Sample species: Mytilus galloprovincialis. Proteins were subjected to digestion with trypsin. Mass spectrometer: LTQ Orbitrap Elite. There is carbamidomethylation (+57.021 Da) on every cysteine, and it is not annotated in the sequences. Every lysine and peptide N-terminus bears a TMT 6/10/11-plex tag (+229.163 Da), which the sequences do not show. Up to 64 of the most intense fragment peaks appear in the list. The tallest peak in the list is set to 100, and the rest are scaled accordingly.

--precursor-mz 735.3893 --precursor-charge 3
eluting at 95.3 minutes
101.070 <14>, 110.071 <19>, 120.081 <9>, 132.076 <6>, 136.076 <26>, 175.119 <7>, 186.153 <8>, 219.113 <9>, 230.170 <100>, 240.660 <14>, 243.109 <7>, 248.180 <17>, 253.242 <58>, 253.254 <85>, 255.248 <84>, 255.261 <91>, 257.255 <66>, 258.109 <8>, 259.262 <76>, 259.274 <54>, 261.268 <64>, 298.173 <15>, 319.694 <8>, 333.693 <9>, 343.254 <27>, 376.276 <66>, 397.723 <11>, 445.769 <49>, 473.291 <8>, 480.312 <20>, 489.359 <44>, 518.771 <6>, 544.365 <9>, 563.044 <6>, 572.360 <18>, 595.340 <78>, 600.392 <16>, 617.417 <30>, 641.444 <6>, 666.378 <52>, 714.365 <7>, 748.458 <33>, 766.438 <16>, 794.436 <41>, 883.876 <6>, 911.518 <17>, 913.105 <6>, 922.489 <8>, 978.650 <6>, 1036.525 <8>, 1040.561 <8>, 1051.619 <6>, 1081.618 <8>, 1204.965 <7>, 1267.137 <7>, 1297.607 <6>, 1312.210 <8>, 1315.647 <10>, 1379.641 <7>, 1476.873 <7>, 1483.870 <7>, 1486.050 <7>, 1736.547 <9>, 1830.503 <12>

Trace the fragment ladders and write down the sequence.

The neutral mass is 2203.146 Da for the 3+ precursor at m/z 735.3893.

Series: y; read from: C-terminus; start: water plus a proton (19.018):
y1 376.276: +357.258 = K(+229.16)
y2 489.359: +113.083 = L/I
y3 617.417: +128.058 = Q
y4 748.458: +131.041 = M
y5 911.518: +163.060 = Y
y6 1040.561: +129.043 = E
Step from the final y ion to the whole peptide (MH+): 1163.59 = unidentified residues

With a proton (1.007) as the starting point, the b ladder from the N-terminus reads:
b1 343.254: +342.247 = L/I with the terminal +229.16
b2 480.312: +137.058 = H
b3 595.340: +115.028 = D
b4 666.378: +71.038 = A
b5 794.436: +128.058 = Q
b6 922.489: +128.053 = Q

Across the two ladders, b 922.489 to the complement of y 1040.561: 242.11 = a gap that could be E + L/I, or N + Q

Result: LHDAQQ{242.11}EYMQLK, incomplete where a mass is shown. L stands for leucine or isoleucine, which have the same mass.

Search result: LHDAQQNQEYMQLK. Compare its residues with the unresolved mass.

242.11: NQ, 242.102 by calculation
The peptide's calculated mass is 2203.146 Da.

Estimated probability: 99%
Peak annotations:
376.276	y1
489.359	y2
617.417	y3
748.458	y4
911.518	y5
1040.561	y6
343.254	b1
480.312	b2
240.660	b2^2
595.340	b3
298.173	b3^2
666.378	b4
333.693	b4^2
794.436	b5
397.723	b5^2
922.489	b6
518.771	b7^2
600.392	y3-NH3
766.438	a5
101.070	immonium Q
110.071	immonium H
136.076	immonium Y
230.170	tag ion